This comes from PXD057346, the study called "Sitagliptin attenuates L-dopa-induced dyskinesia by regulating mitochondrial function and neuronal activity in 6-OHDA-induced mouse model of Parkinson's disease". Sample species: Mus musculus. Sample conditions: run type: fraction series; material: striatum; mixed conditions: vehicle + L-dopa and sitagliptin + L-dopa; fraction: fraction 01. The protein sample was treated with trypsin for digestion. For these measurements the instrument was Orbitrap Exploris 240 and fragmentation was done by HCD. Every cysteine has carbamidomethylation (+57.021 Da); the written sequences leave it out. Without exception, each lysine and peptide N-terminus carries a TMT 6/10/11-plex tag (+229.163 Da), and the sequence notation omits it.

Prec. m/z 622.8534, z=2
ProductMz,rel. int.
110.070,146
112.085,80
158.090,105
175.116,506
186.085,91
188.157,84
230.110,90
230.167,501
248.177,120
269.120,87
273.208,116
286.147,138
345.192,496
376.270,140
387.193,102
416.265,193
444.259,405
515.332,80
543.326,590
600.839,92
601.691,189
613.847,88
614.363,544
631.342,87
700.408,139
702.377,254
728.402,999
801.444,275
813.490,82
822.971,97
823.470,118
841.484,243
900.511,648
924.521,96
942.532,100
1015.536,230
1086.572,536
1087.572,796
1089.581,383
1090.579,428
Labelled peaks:
mz,ion
112.09,imm R-NH3
158.09,y1-NH3
175.12,y1
186.09,int. AN
230.11,int. TQ
230.17,cleaved tag
286.15,y2-NH3
345.19,b1
387.19,y3-NH3
416.27,a2
444.26,b2
515.33,a3
543.33,b3
613.85,precursor-H2O^2
614.36,b4
631.34,y5
700.41,a5
702.38,y6
728.40,b5
801.44,y7
813.49,a6
823.47,b6-H2O
841.48,b6
900.51,y8
924.52,b7-H2O
942.53,b7
Likeliest peptide: DVVANLTQR (confident, 99%)
Modifications: only the fixed ones | Molecular formula: C50[13C]4H94N15[15N]O17 | Calculated monoisotopic mass: 1243.7087 Da | Matched intensity: 67% | Cleavages seen: 8 of 8 | Source protein: Rho guanine nucleotide exchange factor 11 (Arhgef11, Q68FM7) | Protein's organism: Mus musculus | Precursor neutral mass: 1243.692 Da